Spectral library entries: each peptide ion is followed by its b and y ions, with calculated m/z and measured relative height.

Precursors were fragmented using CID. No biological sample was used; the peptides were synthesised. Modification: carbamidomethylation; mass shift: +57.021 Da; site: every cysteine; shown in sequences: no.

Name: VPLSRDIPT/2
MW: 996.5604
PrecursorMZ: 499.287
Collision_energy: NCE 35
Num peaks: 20
197.128 5 b2
217.118 53 y2
277.176 1 b5²⁺
310.213 2 b3
330.202 3 y3
334.690 2 b6²⁺
391.232 6 b7²⁺
397.245 1 b4
401.227 2 y7²⁺
439.758 14 b8²⁺
445.229 1 y4
449.753 94 y8²⁺
553.346 1 b5
601.330 1 y5
668.373 5 b6
688.362 9 y6
781.457 100 b7
801.446 18 y7
878.509 1 b8
898.499 5 y8

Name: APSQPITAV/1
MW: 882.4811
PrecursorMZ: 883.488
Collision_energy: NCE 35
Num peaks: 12
256.129 1 b3
290.171 4 y3
384.188 25 b4
403.255 1 y4
481.241 2 b5
500.308 100 y5
594.325 51 b6
628.366 8 y6
695.372 41 b7
715.398 4 y7
766.409 90 b8
812.451 7 y8

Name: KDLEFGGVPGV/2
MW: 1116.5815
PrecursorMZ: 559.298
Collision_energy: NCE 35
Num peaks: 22
175.108 1 y2
244.129 1 b2
272.160 67 y3
317.166 1 b5²⁺
357.213 2 b3
371.229 3 y4
374.187 1 b7²⁺
428.250 1 y5
472.248 5 b9²⁺
485.272 5 y6
486.256 8 b4
500.759 12 b10²⁺
632.340 7 y7
633.324 9 b5
690.346 2 b6
747.367 2 b7
761.383 1 y8
846.436 100 b8
874.467 1 y9
943.488 1 b9
989.494 1 y10
1000.510 2 b10

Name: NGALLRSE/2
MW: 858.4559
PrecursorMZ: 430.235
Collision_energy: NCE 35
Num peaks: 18
148.060 3 y1
172.072 15 b2
235.092 10 y2
243.109 64 b3
252.642 1 y4²⁺
309.184 3 y5²⁺
313.193 1 b6²⁺
344.703 1 y6²⁺
356.193 52 b4
373.214 4 y7²⁺
391.194 31 y3
469.277 9 b5
504.278 100 y4
617.362 84 y5
625.378 11 b6
688.399 11 y6
712.410 4 b7
745.420 3 y7

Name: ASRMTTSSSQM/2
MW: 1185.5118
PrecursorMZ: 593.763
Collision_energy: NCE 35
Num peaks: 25
274.136 1 b5²⁺
278.117 8 y2
315.178 6 b3
324.660 1 b6²⁺
365.149 9 y3
368.176 1 b7²⁺
411.692 4 b8²⁺
446.218 14 b4
452.181 9 y4
455.208 8 b9²⁺
514.729 2 y9²⁺
519.238 100 b10²⁺
539.213 17 y5
547.266 25 b5
558.245 6 y10²⁺
640.261 13 y6
648.313 22 b6
735.345 25 b7
741.308 4 y7
822.377 35 b8
872.349 5 y8
909.409 31 b9
1028.450 1 y9
1037.468 14 b10
1115.482 1 y10